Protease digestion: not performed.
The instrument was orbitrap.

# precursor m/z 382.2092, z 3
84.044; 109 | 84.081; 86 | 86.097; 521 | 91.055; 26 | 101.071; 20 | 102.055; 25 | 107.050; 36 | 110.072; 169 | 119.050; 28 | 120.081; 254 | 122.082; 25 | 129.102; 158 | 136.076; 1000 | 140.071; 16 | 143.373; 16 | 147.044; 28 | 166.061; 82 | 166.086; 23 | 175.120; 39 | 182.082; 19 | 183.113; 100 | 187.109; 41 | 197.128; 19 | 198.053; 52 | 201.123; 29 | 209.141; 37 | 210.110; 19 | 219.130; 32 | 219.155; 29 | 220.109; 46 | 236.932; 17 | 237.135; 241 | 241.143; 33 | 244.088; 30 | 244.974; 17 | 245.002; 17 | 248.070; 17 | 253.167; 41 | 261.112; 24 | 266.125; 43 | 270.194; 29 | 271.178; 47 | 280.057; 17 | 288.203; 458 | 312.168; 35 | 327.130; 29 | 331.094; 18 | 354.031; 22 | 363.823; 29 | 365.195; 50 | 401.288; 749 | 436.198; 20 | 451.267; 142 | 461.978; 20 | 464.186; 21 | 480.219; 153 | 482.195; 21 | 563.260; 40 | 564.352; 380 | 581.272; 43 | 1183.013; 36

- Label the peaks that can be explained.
  288.203 = y2 +RI | 401.288 = y3 +I | 564.352 = y4 +Y | 237.135 = b2 +VH | 365.195 = b3 +Q | 480.219 = b4 +D | 581.272 = b5 +T | 270.194 = y2-H2O | 271.178 = y2-NH3 | 563.260 = b5-H2O | 209.141 = a2 | 266.125 = internal HQ | 84.044 = immonium Q-NH3 | 86.097 = immonium L/I | 101.071 = immonium Q | 110.072 = immonium H | 136.076 = immonium Y

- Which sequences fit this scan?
  VHQDTYIRI (prob. 99%)

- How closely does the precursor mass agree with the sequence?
  Calculation gives m/z 382.2085, hence an error of +1.8 ppm.